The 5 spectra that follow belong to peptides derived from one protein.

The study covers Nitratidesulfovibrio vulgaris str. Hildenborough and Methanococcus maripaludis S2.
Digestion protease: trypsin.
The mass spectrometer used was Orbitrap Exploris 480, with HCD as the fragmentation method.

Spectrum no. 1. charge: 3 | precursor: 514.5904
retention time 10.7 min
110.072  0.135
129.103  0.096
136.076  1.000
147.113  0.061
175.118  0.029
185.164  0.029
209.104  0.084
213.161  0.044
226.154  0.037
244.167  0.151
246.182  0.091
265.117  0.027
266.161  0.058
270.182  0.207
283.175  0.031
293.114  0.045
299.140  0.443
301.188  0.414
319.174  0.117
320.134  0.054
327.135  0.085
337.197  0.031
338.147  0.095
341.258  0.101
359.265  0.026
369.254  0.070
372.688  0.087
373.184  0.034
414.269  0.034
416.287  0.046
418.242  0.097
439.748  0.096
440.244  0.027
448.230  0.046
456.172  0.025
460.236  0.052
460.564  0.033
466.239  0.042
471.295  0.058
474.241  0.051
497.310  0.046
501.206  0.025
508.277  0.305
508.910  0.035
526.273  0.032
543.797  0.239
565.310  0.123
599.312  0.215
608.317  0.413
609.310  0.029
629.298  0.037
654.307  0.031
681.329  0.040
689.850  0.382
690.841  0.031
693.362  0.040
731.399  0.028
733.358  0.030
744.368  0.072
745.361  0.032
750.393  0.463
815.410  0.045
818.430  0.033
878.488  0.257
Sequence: YYEAHKGQFVSGR (99%)
Annotated peaks:
110.072  0.135 "immonium H"
129.103  0.096 "?"
136.076  1.000 "immonium Y"
147.113  0.061 "?"
175.118  0.029 "y1"
185.164  0.029 "?"
209.104  0.084 "internal AH"
213.161  0.044 "?"
226.154  0.037 "?"
244.167  0.151 "?"
246.182  0.091 "?"
265.117  0.027 "internal YE-CO"
266.161  0.058 "internal HK"
270.182  0.207 "?"
283.175  0.031 "?"
293.114  0.045 "internal YE"
299.140  0.443 "a2"
301.188  0.414 "?"
319.174  0.117 "y3"
320.134  0.054 "internal EAH-H2O"
327.135  0.085 "b2"
337.197  0.031 "internal AHK"
338.147  0.095 "internal EAH"
341.258  0.101 "?"
359.265  0.026 "?"
369.254  0.070 "?"
372.688  0.087 "?"
373.184  0.034 "?"
414.269  0.034 "?"
416.287  0.046 "?"
418.242  0.097 "y4"
439.748  0.096 "y8++"
440.244  0.027 "?"
448.230  0.046 "?"
456.172  0.025 "?"
460.236  0.052 "y12+++"
460.564  0.033 "?"
466.239  0.042 "internal EAHK"
471.295  0.058 "?"
474.241  0.051 "?"
497.310  0.046 "?"
501.206  0.025 "?"
508.277  0.305 "y9++"
508.910  0.035 "precursor-NH3+++"
526.273  0.032 "?"
543.797  0.239 "y10++"
565.310  0.123 "y5"
599.312  0.215 "y11-H2O++"
608.317  0.413 "y11++"
609.310  0.029 "?"
629.298  0.037 "?"
654.307  0.031 "?"
681.329  0.040 "y12-NH3++"
689.850  0.382 "y12++"
690.841  0.031 "?"
693.362  0.040 "?"
731.399  0.028 "?"
733.358  0.030 "y7-NH3"
744.368  0.072 "?"
745.361  0.032 "?"
750.393  0.463 "y7"
815.410  0.045 "?"
818.430  0.033 "?"
878.488  0.257 "y8"

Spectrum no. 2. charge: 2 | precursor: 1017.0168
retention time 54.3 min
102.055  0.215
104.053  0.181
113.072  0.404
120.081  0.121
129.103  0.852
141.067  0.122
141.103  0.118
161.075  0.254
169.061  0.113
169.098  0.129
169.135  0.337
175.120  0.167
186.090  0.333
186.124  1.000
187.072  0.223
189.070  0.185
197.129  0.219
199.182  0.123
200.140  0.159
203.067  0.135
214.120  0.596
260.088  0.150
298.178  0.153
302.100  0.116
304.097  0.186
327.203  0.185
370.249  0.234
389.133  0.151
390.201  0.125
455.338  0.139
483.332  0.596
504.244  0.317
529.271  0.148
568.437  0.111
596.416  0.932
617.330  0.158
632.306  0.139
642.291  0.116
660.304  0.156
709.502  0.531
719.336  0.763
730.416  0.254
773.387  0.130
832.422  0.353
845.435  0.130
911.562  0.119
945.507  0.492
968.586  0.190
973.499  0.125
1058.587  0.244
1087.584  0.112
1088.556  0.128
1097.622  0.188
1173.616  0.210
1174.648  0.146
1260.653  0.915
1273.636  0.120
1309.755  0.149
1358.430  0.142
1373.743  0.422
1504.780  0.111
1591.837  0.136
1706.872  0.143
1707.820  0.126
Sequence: NVLDSMISDILISQEAER (99%)
Annotated peaks:
102.055  0.215 "immonium E"
104.053  0.181 "immonium M"
113.072  0.404 "?"
120.081  0.121 "?"
129.103  0.852 "?"
141.067  0.122 "?"
141.103  0.118 "?"
161.075  0.254 "?"
169.061  0.113 "?"
169.098  0.129 "?"
169.135  0.337 "?"
175.120  0.167 "y1"
186.090  0.333 "?"
186.124  1.000 "a2"
187.072  0.223 "?"
189.070  0.185 "?"
197.129  0.219 "?"
199.182  0.123 "?"
200.140  0.159 "?"
203.067  0.135 "internal DS"
214.120  0.596 "b2"
260.088  0.150 "?"
298.178  0.153 "?"
302.100  0.116 "?"
304.097  0.186 "?"
327.203  0.185 "b3"
370.249  0.234 "?"
389.133  0.151 "?"
390.201  0.125 "?"
455.338  0.139 "?"
483.332  0.596 "?"
504.244  0.317 "y4"
529.271  0.148 "b5"
568.437  0.111 "?"
596.416  0.932 "?"
617.330  0.158 "?"
632.306  0.139 "y5"
642.291  0.116 "b6-H2O"
660.304  0.156 "b6"
709.502  0.531 "?"
719.336  0.763 "y6"
730.416  0.254 "?"
773.387  0.130 "b7"
832.422  0.353 "y7"
845.435  0.130 "?"
911.562  0.119 "?"
945.507  0.492 "y8"
968.586  0.190 "?"
973.499  0.125 "?"
1058.587  0.244 "y9"
1087.584  0.112 "?"
1088.556  0.128 "?"
1097.622  0.188 "?"
1173.616  0.210 "y10"
1174.648  0.146 "?"
1260.653  0.915 "y11"
1273.636  0.120 "?"
1309.755  0.149 "?"
1358.430  0.142 "?"
1373.743  0.422 "y12"
1504.780  0.111 "y13"
1591.837  0.136 "?"
1706.872  0.143 "?"
1707.820  0.126 "?"

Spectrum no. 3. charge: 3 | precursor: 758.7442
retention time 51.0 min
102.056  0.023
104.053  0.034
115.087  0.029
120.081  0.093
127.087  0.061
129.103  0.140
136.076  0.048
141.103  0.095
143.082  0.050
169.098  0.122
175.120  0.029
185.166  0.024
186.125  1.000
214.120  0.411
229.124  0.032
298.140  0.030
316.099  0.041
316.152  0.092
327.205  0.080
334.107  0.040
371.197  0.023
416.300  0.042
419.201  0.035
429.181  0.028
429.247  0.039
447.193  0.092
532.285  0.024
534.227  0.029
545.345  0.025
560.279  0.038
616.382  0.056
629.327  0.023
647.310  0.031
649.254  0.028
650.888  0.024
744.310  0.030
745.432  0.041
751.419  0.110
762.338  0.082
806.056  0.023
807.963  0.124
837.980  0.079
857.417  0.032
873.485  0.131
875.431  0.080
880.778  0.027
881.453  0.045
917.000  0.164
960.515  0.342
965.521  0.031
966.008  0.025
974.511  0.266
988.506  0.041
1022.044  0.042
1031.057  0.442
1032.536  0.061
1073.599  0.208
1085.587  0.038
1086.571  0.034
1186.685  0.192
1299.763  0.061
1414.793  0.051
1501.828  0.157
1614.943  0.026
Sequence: NVLDSMISDILISQEAERLK (99%)
Annotated peaks:
102.056  0.023 "immonium E"
104.053  0.034 "immonium M"
115.087  0.029 "?"
120.081  0.093 "?"
127.087  0.061 "?"
129.103  0.140 "y1-H2O"
136.076  0.048 "?"
141.103  0.095 "?"
143.082  0.050 "?"
169.098  0.122 "?"
175.120  0.029 "?"
185.166  0.024 "?"
186.125  1.000 "a2"
214.120  0.411 "b2"
229.124  0.032 "?"
298.140  0.030 "internal LDS-H2O"
316.099  0.041 "internal DSM-H2O"
316.152  0.092 "internal LDS"
327.205  0.080 "b3"
334.107  0.040 "internal DSM"
371.197  0.023 "?"
416.300  0.042 "y3"
419.201  0.035 "internal SMIS"
429.181  0.028 "?"
429.247  0.039 "?"
447.193  0.092 "internal LDSM"
532.285  0.024 "?"
534.227  0.029 "?"
545.345  0.025 "y4"
560.279  0.038 "?"
616.382  0.056 "y5"
629.327  0.023 "?"
647.310  0.031 "?"
649.254  0.028 "?"
650.888  0.024 "?"
744.310  0.030 "?"
745.432  0.041 "y6"
751.419  0.110 "y13++"
762.338  0.082 "?"
806.056  0.023 "?"
807.963  0.124 "y14++"
837.980  0.079 "?"
857.417  0.032 "?"
873.485  0.131 "y7"
875.431  0.080 "?"
880.778  0.027 "?"
881.453  0.045 "?"
917.000  0.164 "y16++"
960.515  0.342 "y8"
965.521  0.031 "?"
966.008  0.025 "?"
974.511  0.266 "y17++"
988.506  0.041 "?"
1022.044  0.042 "y18-H2O++"
1031.057  0.442 "y18++"
1032.536  0.061 "?"
1073.599  0.208 "y9"
1085.587  0.038 "?"
1086.571  0.034 "?"
1186.685  0.192 "y10"
1299.763  0.061 "y11"
1414.793  0.051 "y12"
1501.828  0.157 "y13"
1614.943  0.026 "?"

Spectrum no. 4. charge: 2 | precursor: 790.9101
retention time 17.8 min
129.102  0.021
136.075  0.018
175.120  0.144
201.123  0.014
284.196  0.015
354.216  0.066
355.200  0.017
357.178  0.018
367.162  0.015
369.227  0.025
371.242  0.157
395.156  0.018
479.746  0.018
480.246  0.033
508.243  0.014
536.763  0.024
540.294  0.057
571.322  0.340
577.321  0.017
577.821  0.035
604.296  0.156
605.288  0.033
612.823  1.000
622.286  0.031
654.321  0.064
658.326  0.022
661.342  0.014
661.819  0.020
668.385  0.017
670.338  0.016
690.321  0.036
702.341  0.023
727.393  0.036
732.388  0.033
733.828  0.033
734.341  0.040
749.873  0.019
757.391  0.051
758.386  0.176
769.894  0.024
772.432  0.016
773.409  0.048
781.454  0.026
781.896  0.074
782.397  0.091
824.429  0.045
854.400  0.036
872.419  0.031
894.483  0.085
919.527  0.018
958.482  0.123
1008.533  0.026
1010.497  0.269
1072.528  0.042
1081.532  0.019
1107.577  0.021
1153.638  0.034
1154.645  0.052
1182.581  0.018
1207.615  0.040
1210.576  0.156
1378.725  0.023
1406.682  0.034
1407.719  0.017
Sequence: AGLDPVRDADAEPVR (99%)
Annotated peaks:
129.102  0.021 "?"
136.075  0.018 "?"
175.120  0.144 "y1"
201.123  0.014 "?"
284.196  0.015 "?"
354.216  0.066 "y3-NH3"
355.200  0.017 "?"
357.178  0.018 "b4"
367.162  0.015 "?"
369.227  0.025 "?"
371.242  0.157 "y3"
395.156  0.018 "?"
479.746  0.018 "?"
480.246  0.033 "?"
508.243  0.014 "?"
536.763  0.024 "?"
540.294  0.057 "?"
571.322  0.340 "y5"
577.321  0.017 "?"
577.821  0.035 "?"
604.296  0.156 "?"
605.288  0.033 "?"
612.823  1.000 "y11++"
622.286  0.031 "?"
654.321  0.064 "b13++"
658.326  0.022 "?"
661.342  0.014 "?"
661.819  0.020 "y12-NH3++"
668.385  0.017 "?"
670.338  0.016 "y12++"
690.321  0.036 "?"
702.341  0.023 "?"
727.393  0.036 "?"
732.388  0.033 "?"
733.828  0.033 "?"
734.341  0.040 "?"
749.873  0.019 "?"
757.391  0.051 "y7"
758.386  0.176 "?"
769.894  0.024 "?"
772.432  0.016 "?"
773.409  0.048 "?"
781.454  0.026 "?"
781.896  0.074 "precursor-H2O++"
782.397  0.091 "precursor-NH3++"
824.429  0.045 "b8"
854.400  0.036 "y8-H2O"
872.419  0.031 "y8"
894.483  0.085 "?"
919.527  0.018 "?"
958.482  0.123 "?"
1008.533  0.026 "?"
1010.497  0.269 "b10"
1072.528  0.042 "?"
1081.532  0.019 "b11"
1107.577  0.021 "?"
1153.638  0.034 "?"
1154.645  0.052 "?"
1182.581  0.018 "a12"
1207.615  0.040 "y11-NH3"
1210.576  0.156 "b12"
1378.725  0.023 "?"
1406.682  0.034 "?"
1407.719  0.017 "?"

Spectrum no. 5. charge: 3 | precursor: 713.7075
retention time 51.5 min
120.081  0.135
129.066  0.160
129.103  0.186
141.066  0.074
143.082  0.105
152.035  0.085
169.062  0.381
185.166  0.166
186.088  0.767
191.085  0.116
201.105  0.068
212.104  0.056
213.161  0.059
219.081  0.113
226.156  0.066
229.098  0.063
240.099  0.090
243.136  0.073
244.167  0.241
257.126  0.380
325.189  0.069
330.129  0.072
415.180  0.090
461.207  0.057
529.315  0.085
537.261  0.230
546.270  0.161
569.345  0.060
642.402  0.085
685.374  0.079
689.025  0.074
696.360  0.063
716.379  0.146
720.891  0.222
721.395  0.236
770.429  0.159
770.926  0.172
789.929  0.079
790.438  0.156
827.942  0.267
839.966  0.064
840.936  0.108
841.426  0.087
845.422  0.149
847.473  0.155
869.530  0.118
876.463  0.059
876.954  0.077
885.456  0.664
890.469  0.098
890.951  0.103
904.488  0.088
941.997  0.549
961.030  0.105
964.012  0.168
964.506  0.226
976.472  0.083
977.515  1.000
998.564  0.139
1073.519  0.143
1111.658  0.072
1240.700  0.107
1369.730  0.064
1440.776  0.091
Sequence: GQALDDVAEEIENILREPK (99%)
Annotated peaks:
120.081  0.135 "?"
129.066  0.160 "?"
129.103  0.186 "y1-H2O"
141.066  0.074 "?"
143.082  0.105 "?"
152.035  0.085 "?"
169.062  0.381 "b2-NH3"
185.166  0.166 "?"
186.088  0.767 "b2"
191.085  0.116 "?"
201.105  0.068 "?"
212.104  0.056 "?"
213.161  0.059 "?"
219.081  0.113 "?"
226.156  0.066 "y2-H2O"
229.098  0.063 "?"
240.099  0.090 "b3-NH3"
243.136  0.073 "internal EI"
244.167  0.241 "y2"
257.126  0.380 "b3"
325.189  0.069 "?"
330.129  0.072 "internal DDV"
415.180  0.090 "?"
461.207  0.057 "?"
529.315  0.085 "y4"
537.261  0.230 "?"
546.270  0.161 "?"
569.345  0.060 "?"
642.402  0.085 "y5"
685.374  0.079 "y11++"
689.025  0.074 "?"
696.360  0.063 "?"
716.379  0.146 "?"
720.891  0.222 "y12++"
721.395  0.236 "y12++ isotope"
770.429  0.159 "y13++"
770.926  0.172 "y13++ isotope"
789.929  0.079 "?"
790.438  0.156 "?"
827.942  0.267 "y14++"
839.966  0.064 "?"
840.936  0.108 "?"
841.426  0.087 "?"
845.422  0.149 "?"
847.473  0.155 "?"
869.530  0.118 "y7"
876.463  0.059 "?"
876.954  0.077 "?"
885.456  0.664 "y15++"
890.469  0.098 "?"
890.951  0.103 "?"
904.488  0.088 "?"
941.997  0.549 "y16++"
961.030  0.105 "?"
964.012  0.168 "?"
964.506  0.226 "?"
976.472  0.083 "?"
977.515  1.000 "y17++"
998.564  0.139 "y8"
1073.519  0.143 "?"
1111.658  0.072 "y9"
1240.700  0.107 "y10"
1369.730  0.064 "y11"
1440.776  0.091 "y12"

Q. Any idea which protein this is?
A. Peptidyl-prolyl cis-trans isomerase domain protein (DVU_1901, Q72AT9, Nitratidesulfovibrio vulgaris).

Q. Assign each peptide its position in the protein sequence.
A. AGLDPVRDADAEPVR (91-105), NVLDSMISDILISQEAER (110-127), NVLDSMISDILISQEAERLK (110-129), YYEAHKGQFVSGR (201-213), GQALDDVAEEIENILREPK (308-326).

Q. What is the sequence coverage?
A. Covered: 67 of 348 residues = 19%.